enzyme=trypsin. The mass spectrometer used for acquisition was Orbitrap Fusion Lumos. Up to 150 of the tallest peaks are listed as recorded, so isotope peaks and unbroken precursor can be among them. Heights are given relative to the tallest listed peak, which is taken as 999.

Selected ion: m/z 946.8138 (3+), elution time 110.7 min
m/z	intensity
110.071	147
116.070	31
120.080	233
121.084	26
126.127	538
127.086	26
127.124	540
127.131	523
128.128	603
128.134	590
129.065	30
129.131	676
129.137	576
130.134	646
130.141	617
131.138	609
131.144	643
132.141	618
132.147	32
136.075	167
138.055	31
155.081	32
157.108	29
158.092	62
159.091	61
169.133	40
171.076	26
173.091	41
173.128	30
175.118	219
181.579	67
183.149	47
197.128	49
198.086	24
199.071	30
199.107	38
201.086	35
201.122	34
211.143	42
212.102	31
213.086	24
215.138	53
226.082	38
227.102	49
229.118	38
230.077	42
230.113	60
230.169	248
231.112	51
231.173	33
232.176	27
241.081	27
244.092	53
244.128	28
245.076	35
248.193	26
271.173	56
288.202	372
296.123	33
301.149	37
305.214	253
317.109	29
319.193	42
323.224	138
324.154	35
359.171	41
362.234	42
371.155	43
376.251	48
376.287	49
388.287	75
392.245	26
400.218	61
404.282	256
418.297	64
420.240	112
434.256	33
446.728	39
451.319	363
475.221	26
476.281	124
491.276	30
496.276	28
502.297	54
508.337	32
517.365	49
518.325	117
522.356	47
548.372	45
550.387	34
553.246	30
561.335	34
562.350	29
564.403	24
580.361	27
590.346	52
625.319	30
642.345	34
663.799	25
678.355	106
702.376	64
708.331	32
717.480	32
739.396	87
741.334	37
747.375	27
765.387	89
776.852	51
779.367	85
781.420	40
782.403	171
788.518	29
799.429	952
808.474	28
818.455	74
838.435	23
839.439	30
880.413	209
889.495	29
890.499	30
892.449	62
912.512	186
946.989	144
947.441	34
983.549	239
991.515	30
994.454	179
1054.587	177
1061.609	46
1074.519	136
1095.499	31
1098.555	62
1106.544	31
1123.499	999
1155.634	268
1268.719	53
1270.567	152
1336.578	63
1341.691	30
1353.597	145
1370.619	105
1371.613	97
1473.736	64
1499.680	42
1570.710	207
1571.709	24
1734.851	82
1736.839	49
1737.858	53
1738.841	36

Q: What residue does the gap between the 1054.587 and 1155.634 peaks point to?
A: A residue mass of 101.048, that of threonine (T), matches the observed gap of 101.047.

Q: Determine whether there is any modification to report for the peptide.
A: Yes. Modification(s): a TMTpro tag on the N-terminus and carbamidomethylation on C3.

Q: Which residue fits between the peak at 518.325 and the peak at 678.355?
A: A difference of 160.030 is observed; it matches cysteine (C) with carbamidomethylation, residue mass 160.031.

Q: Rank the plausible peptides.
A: (tmtpro)-VNC(cam)SDNEFTQALTAAIPPESLTR - 98%

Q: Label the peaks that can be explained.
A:
| m/z | ion |
|---|---|
| 175.118 | y1 +R |
| 476.281 | y4 +SLT |
| 702.376 | y6 +PE |
| 799.429 | y7 +P |
| 400.218 | y7²⁺ |
| 912.512 | y8 +I |
| 983.549 | y9 +A |
| 1054.587 | y10 +A |
| 1155.634 | y11 +T |
| 1268.719 | y12 +L |
| 404.282 | b1 +(tmtpro)-V |
| 518.325 | b2 +N |
| 678.355 | b3 +C(cam) |
| 765.387 | b4 +S |
| 880.413 | b5 +D |
| 994.454 | b6 +N |
| 1123.499 | b7 +E |
| 1270.567 | b8 +F |
| 1499.680 | b10 +TQ |
| 1570.710 | b11 +A |
| 157.108 | y1-H2O |
| 158.092 | y1-NH3 |
| 781.420 | y7-H2O |
| 782.403 | y7-NH3 |
| 747.375 | b4-H2O |
| 1353.597 | b9-H2O |
| 376.287 | a1 |
| 1095.499 | a7 |
| 155.081 | int TA-H2O |
| 173.091 | int TA |
| 173.128 | int SL-CO |
| 183.149 | int IP-CO |
| 197.128 | int LT-H2O |
| 199.107 | int PE-CO |
| 201.122 | int SL |
| 211.143 | int IP |
| 212.102 | int TQ-H2O |
| 215.138 | int LT |
| 226.082 | int NE-H2O |
| 227.102 | int PE |
| 230.077 | int DN |
| 230.113 | int TQ |
| 244.092 | int NE |
| 244.128 | int TAA |
| 301.149 | int TQA |
| 317.109 | int SDN |
| 324.154 | int PPE |
| 625.319 | int PPESLT |
| 120.080 | imm(F) |
| 305.214 | cleaved tag |
| 126.127 | tag reporter |
| 127.124 | tag reporter |
| 127.131 | tag reporter |
| 128.128 | tag reporter |
| 128.134 | tag reporter |
| 129.131 | tag reporter |
| 129.137 | tag reporter |
| 130.134 | tag reporter |
| 130.141 | tag reporter |
| 131.138 | tag reporter |
| 131.144 | tag reporter |
| 132.141 | tag reporter |
| 132.147 | tag reporter |
| 121.084 | imm(F) isotope |
| 1571.709 | b11 isotope |

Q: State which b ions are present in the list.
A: b1, b2, b3, b4, b5, b6, b7, b8, b10 and b11.

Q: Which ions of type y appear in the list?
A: y1, y4, y6, y7, y8, y9, y10, y11 and y12.

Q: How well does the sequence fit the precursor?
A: The theoretical value, m/z 946.8136, yields a relative error of +0.2 ppm.